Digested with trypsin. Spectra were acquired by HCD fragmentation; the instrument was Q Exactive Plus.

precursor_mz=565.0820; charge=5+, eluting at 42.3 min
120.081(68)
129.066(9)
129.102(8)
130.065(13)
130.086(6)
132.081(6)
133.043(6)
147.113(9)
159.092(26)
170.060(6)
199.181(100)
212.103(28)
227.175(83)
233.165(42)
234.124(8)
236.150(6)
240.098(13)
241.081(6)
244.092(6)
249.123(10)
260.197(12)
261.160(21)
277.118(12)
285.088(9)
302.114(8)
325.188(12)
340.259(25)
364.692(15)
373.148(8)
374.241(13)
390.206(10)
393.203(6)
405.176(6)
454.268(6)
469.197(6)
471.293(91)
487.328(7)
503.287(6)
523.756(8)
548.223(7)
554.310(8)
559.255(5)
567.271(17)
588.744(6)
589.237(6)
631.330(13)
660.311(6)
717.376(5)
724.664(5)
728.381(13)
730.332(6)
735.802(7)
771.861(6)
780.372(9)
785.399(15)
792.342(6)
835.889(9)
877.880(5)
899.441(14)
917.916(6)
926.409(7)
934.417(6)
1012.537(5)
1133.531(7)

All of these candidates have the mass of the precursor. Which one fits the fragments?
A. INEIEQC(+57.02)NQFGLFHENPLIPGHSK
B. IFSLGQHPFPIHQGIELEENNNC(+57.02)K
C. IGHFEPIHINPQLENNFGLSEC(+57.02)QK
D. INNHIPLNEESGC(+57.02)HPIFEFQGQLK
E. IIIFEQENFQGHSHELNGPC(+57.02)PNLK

IIIFEQENFQGHSHELNGPC(+57.02)PNLK, choice E.

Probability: 0.99
Ion assignments: y1 at 147.113, y2 at 260.197, y3 at 374.241, y4 at 471.293, y4++ at 236.150, y5 at 631.330, y6 at 728.381, y6++ at 364.692, y7 at 785.399, y7++ at 393.203, y8 at 899.441, y14++ at 780.372, b2 at 227.175, b3 at 340.259, b4 at 487.328, y1-H2O at 129.102, y1-NH3 at 130.086, y4-NH3 at 454.268, y14-NH3++ at 771.861, y15-NH3++ at 835.889, a2 at 199.181, int. PN at 212.103, int. IF-CO at 233.165, int. EN at 244.092, int. FE-CO at 249.123, int. IF at 261.160, int. FE at 277.118, int. PNL at 325.188, int. IFE at 390.206, int. FEQ at 405.176, int. IIFE at 503.287, Imm-F at 120.081, Imm-C(cam) at 133.043